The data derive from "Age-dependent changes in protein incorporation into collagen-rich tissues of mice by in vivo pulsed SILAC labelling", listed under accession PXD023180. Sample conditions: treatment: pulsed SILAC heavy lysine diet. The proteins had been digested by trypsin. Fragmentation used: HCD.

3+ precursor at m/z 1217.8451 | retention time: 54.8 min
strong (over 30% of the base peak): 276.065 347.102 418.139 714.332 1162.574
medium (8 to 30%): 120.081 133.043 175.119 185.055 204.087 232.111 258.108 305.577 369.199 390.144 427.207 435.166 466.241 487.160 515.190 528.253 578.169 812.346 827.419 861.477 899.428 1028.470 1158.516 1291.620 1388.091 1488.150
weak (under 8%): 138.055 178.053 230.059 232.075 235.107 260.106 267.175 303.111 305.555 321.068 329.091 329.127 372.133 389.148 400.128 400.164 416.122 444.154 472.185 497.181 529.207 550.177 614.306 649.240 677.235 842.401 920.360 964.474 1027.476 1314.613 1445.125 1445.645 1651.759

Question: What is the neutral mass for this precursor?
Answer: The value is 3650.513 Da, the product of (m/z − 1.00728) and 3.

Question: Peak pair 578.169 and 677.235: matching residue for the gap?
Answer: The residue matching the gap of 99.066 is valine (V), residue mass 99.068.

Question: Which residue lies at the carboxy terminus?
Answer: Lysine [K].

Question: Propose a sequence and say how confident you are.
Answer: C(cam)DAAC(cam)VSLGNC(cam)C(cam)LDFQETC(cam)VEPTHIWTC(cam)NK(+6)
Assignment confidence: firm, 99%
Also possible: none

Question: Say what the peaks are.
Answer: 120.08 = F immonium | 133.04 = a1 | 232.08 = internal-AC(cam) | 232.11 = internal-C(cam)V-CO | 258.11 = internal-QE | 260.11 = internal-C(cam)V | 267.18 = y2 | 276.07 = b2 | 303.11 = internal-AAC(cam) | 321.07 = internal-C(cam)C(cam) | 329.09 = b3-H2O | 347.10 = b3 | 389.15 = internal-C(cam)LD | 390.14 = a4 | 400.13 = b4-H2O | 418.14 = b4 | 427.21 = y3 | 528.25 = y4 | 550.18 = a5 | 578.17 = b5 | 649.24 = a6 | 677.24 = b6 | 714.33 = y5 | 827.42 = y6 | 964.47 = y7 | 1028.47 = y16++ | 1162.57 = y9 | 1291.62 = y10 | 1388.09 = y22++ | 1488.15 = y24++ | 1651.76 = y13

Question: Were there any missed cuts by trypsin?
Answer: The peptide contains none.

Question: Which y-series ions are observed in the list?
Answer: y2, y3, y4, y5, y6, y7, y9, y10, y13, y16, y22 and y24.

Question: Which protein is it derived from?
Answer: Ectonucleotide pyrophosphatase/phosphodiesterase family member 1 (Enpp1, P06802), residues 104 to 133.